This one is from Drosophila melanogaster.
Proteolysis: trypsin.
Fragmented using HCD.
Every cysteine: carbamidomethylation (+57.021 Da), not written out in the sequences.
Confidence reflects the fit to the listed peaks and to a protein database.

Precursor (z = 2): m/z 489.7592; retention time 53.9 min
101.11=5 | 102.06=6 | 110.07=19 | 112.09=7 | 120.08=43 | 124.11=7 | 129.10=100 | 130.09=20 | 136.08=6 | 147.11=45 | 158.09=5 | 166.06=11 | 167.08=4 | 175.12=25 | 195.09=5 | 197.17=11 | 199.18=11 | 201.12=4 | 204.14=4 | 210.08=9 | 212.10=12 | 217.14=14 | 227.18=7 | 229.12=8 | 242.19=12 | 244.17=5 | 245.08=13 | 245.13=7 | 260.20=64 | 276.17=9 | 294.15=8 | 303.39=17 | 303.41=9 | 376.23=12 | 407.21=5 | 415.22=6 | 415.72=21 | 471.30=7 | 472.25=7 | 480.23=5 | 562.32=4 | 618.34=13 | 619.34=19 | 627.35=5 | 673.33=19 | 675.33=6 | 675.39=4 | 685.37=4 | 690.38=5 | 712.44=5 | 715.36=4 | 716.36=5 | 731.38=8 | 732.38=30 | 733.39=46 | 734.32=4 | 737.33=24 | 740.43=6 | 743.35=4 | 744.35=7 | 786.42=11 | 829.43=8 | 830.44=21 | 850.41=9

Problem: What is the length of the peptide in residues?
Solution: 8 residues.

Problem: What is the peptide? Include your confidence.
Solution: KIAGEWM(+15.99)K (confidence 99%)

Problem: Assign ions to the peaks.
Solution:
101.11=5 [a1] | 102.06=6 [imm E] | 110.07=19 [none] | 112.09=7 [none] | 120.08=43 [none] | 124.11=7 [none] | 129.10=100 [y1-H2O] | 130.09=20 [y1-NH3] | 136.08=6 [none] | 147.11=45 [y1] | 158.09=5 [none] | 166.06=11 [none] | 167.08=4 [none] | 175.12=25 [none] | 195.09=5 [none] | 197.17=11 [none] | 199.18=11 [none] | 201.12=4 [none] | 204.14=4 [none] | 210.08=9 [none] | 212.10=12 [none] | 217.14=14 [none] | 227.18=7 [none] | 229.12=8 [none] | 242.19=12 [b2] | 244.17=5 [none] | 245.08=13 [none] | 245.13=7 [none] | 260.20=64 [none] | 276.17=9 [none] | 294.15=8 [y2] | 303.39=17 [none] | 303.41=9 [none] | 376.23=12 [none] | 407.21=5 [none] | 415.22=6 [none] | 415.72=21 [none] | 471.30=7 [none] | 472.25=7 [none] | 480.23=5 [y3] | 562.32=4 [none] | 618.34=13 [none] | 619.34=19 [none] | 627.35=5 [none] | 673.33=19 [y6-CH4SO] | 675.33=6 [none] | 675.39=4 [none] | 685.37=4 [b6] | 690.38=5 [none] | 712.44=5 [none] | 715.36=4 [none] | 716.36=5 [none] | 731.38=8 [none] | 732.38=30 [none] | 733.39=46 [none] | 734.32=4 [none] | 737.33=24 [y6] | 740.43=6 [none] | 743.35=4 [none] | 744.35=7 [none] | 786.42=11 [y7-CH4SO] | 829.43=8 [none] | 830.44=21 [none] | 850.41=9 [y7]

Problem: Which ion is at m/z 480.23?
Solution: The signal at m/z 480.23 is annotated y3: the last 3 residues (WMK), charge 1+.

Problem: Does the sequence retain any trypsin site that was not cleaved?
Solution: Missed sites: 1, after K1.

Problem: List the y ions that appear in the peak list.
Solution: y1, y2, y3, y6 and y7.

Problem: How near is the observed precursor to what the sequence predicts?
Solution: Theoretical m/z 489.7575; mass error +3.5 ppm.